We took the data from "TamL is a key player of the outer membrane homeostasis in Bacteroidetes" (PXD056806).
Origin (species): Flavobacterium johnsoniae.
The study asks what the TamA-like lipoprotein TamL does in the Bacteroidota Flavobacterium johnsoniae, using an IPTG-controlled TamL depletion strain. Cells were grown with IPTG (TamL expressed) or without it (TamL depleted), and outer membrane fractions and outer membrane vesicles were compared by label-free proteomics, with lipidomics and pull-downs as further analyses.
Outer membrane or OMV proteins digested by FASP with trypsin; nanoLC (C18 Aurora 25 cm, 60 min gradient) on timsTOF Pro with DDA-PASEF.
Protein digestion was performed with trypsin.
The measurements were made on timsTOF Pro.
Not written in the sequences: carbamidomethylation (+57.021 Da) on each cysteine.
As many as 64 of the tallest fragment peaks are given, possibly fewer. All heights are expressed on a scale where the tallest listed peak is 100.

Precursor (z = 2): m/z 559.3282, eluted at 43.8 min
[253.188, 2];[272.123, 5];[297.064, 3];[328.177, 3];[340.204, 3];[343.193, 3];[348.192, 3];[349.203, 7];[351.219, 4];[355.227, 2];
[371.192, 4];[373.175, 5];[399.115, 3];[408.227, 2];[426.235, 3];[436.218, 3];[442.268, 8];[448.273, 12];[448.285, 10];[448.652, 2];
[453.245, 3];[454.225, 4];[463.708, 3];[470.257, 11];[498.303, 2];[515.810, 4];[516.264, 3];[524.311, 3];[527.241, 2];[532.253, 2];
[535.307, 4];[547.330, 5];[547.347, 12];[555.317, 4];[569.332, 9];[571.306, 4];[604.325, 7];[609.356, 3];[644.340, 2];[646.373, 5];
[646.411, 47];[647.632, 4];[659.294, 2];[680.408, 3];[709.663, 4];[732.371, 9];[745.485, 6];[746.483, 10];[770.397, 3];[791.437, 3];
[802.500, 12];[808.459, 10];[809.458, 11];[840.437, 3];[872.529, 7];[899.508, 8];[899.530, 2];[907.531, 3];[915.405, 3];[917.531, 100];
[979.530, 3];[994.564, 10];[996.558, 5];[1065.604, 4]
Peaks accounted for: y3 +TTK at 349.20 | y4 +V at 448.27 | y5 +V at 547.35 | y6 +V at 646.41 | y7 +V at 745.49 | y8 +G at 802.50 | y9 +N(+0.98) at 917.53 | y10++ +L at 515.81 | b4 at 373.18 | b6 +VV at 571.31 | y9-H2O at 899.53 | b5-H2O at 454.23 | internal N(+0.98)GV at 272.12 | internal N(+0.98)GVV at 371.19
ID: SLN(+0.98)GVVVVTTK
Estimated confidence: confident
Next best: n/a
Modifications: deamidation on N3 | Formula: C49H88N12O17 | Calculated mass: 1116.6390 Da | Error: +2.5 ppm | Explained intensity: 50% | Bond coverage: 8 of 10 | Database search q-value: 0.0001 | Neutral mass: 1116.642 Da | Residues whose order the peaks leave open: T9-K11